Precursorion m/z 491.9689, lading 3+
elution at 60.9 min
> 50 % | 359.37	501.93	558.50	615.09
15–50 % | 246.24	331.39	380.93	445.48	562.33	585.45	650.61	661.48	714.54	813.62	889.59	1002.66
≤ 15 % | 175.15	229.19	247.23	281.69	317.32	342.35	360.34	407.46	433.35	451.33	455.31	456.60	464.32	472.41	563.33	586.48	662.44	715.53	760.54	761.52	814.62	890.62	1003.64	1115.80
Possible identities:
1. (+304.21)-QEVVELLLAR, 0.99
Modifications: an iTRAQ 8-plex tag on the N-terminus | Calculated monoisotopic mass: 1472.8869 Da | Precursor error: -1.4 ppm | Bond coverage: 9 of 9 | Protein match: Ankyrin repeat domain-containing protein 17 (Ankrd17, A0A8I6AAR9) | Position in protein: 1173-1182 | Precursor neutral mass: 1472.885 Da
Assigned peaks:
175.15 y1
246.24 y2
359.37 y3
472.41 y4
585.45 y5
714.54 y6
813.62 y7
407.46 y7^2+
433.35 b1
562.33 b2
281.69 b2^2+
661.48 b3
331.39 b3^2+
760.54 b4
380.93 b4^2+
889.59 b5
445.48 b5^2+
1002.66 b6
501.93 b6^2+
1115.80 b7
558.50 b7^2+
615.09 b8^2+
650.61 b9^2+
229.19 y2-NH3
342.35 y3-NH3
455.31 y4-NH3
360.34 y3 isotope
563.33 b2 isotope
586.48 y5 isotope
662.44 b3 isotope
715.53 y6 isotope
761.52 b4 isotope
814.62 y7 isotope
890.62 b5 isotope
1003.64 b6 isotope

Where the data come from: The sample analysed here came from Rattus rattus. Experimental condition: material: INS-1E insulinoma cells; strain: INS-1E. The digestion used trypsin. The instrument was LTQ Orbitrap Velos, and the fragmentation method was CID. Fragment masses are of low resolution, good to about 0.5 m/z.